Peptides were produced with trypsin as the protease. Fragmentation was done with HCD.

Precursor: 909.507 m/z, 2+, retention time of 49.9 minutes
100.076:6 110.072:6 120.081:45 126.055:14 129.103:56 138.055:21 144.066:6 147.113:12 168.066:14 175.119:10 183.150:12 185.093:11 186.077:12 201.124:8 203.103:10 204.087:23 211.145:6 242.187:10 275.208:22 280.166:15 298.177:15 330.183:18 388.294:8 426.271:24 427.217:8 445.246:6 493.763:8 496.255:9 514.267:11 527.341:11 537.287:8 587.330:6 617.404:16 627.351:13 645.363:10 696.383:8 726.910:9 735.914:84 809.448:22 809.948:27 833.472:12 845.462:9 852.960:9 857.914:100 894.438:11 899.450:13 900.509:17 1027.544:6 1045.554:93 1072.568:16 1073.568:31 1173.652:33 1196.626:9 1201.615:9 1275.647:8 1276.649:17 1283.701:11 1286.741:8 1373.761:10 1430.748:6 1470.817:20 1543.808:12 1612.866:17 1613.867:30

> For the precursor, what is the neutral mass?
Applying (m/z − 1.00728) × 2 yields 1816.999 Da.

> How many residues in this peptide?
16 residues.

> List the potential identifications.
LSFPSIKPDTDQTLKK 0.99

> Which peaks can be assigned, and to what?
120.081 = Imm-F; 129.103 = y1-H2O; 147.113 = y1; 185.093 = internal-PS; 201.124 = b2; 242.187 = internal-IK; 275.208 = y2; 280.166 = internal-PSI-H2O; 298.177 = internal-PSI; 330.183 = b3-H2O; 388.294 = y3; 426.271 = internal-PSIK; 445.246 = b4; 514.267 = b5-H2O; 587.330 = y10^2+; 617.404 = y5; 627.351 = b6-H2O; 645.363 = b6; 726.910 = y13-H2O^2+; 735.914 = y13^2+; 809.448 = y14^2+; 809.948 = y14^2+ M+1; 833.472 = y7; 852.960 = y15^2+; 900.509 = prec-H2O^2+; 1027.544 = y9-H2O; 1045.554 = y9; 1173.652 = y10; 1201.615 = b11; 1286.741 = y11; 1373.761 = y12; 1470.817 = y13; 1543.808 = b14

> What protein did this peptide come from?
Zinc finger protein ubi-d4 (DPF2, Q92785), residues 93 to 108.